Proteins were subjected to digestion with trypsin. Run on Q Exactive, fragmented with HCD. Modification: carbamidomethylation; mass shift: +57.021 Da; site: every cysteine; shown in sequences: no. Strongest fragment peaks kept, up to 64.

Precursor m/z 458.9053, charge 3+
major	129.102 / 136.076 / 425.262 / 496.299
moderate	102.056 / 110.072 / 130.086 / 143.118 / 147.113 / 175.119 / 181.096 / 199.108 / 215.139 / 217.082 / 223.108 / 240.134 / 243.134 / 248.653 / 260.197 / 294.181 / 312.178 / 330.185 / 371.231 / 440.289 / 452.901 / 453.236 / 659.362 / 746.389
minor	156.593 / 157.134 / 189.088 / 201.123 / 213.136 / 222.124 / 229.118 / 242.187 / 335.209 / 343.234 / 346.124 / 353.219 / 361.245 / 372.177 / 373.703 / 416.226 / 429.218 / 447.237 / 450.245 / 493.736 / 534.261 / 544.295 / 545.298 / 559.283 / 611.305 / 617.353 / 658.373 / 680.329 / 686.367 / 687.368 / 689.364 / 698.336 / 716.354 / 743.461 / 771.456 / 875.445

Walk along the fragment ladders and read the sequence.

The precursor at m/z 458.9053 with charge 3+ has a neutral mass of 1373.694 Da.

y-ion ladder, read starting at the C-terminus, from H2O plus a proton (19.018):
y1 175.119: +156.101 = R
y2 312.178: +137.059 = H
y3 425.262: +113.084 = L/I
y4 496.299: +71.037 = A
y5 659.362: +163.063 = Y
y6 746.389: +87.027 = S
y7 875.445: +129.056 = E
Remainder from the last y ion to MH+: 499.26 = a stretch that the mass alone does not identify

b ladder as read from the N-terminus, with a proton (1.007) as the base:
b ion 371.231: +370.224 = a stretch that the mass alone does not identify
b ion 716.354: +345.123 = a stretch that the mass alone does not identify

Across the two ladders, b 371.231 to the complement of y 875.445: 129.03 = E

Result: [370.224]EESYALHR, incomplete where a mass is shown. Leu and Ile weigh the same, so both are written L.

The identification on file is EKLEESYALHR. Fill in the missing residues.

370.224 = EKL (calculated 370.222)
Whole peptide: calculated 1373.694 Da, measured 1373.694.

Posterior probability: 99%
Peak annotations: a1+ = 102.056, imm. H = 110.072, imm. Y = 136.076, y2++ = 156.593, y1+ = 175.119, int(ES-CO) = 189.088, y3++ = 213.136, int(LE-CO) = 215.139, int(ES) = 217.082, b2-H2O+ = 240.134, int(KL) = 242.187, int(LE) = 243.134, y4++ = 248.653, y2+ = 312.178, y5++ = 330.185, a3+ = 343.234, int(EES) = 346.124, b3-H2O+ = 353.219, b3+ = 371.231, int(LEE) = 372.177, y6++ = 373.703, y3+ = 425.262, y7-H2O++ = 429.218, precursor-H2O+++ = 452.901, precursor-NH3+++ = 453.236, y8-H2O++ = 493.736, y4+ = 496.299, y9++ = 559.283, b5-H2O+ = 611.305, y5+ = 659.362, b6-H2O+ = 698.336, b6+ = 716.354, y6+ = 746.389, y7+ = 875.445